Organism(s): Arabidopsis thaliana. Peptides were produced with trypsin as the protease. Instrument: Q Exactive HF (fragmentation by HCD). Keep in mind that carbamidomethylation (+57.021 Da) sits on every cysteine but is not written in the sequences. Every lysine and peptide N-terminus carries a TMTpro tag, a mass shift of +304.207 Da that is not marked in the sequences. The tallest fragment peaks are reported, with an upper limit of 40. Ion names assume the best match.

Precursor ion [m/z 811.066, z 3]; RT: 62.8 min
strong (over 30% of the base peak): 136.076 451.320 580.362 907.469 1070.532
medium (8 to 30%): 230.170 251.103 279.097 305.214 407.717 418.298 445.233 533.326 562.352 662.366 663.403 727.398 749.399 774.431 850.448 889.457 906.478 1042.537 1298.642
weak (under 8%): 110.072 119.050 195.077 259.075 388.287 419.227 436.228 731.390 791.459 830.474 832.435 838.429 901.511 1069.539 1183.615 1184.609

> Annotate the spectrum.
451.320 y1 | 580.362 y2 | 727.398 y3 | 418.298 b1 | 533.326 b2 | 662.366 b3 | 749.399 b4 | 850.448 b5 | 907.469 b6 | 1070.532 b7 | 1183.615 b8 | 1298.642 b9 | 562.352 y2-H2O | 663.403 y3-CH4SO | 791.459 y4-CH4SO | 838.429 y4-NH3 | 419.227 y4-H2O++ | 731.390 b4-H2O | 832.435 b5-H2O | 889.457 b6-H2O | 1042.537 a7 | 251.103 internal DY-CO | 279.097 internal DY | 136.076 immonium Y | 305.214 tag ion | 1184.609 b8 isotope

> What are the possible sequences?
LDESTGYIDYDQM[+15.9949]EK
Probability: 0.99

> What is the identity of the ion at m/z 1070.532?
Assignment for m/z 1070.532: b7, i.e. the first 7 residues (LDESTGY), charge 1+.

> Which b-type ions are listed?
b1, b2, b3, b4, b5, b6, b7, b8 and b9.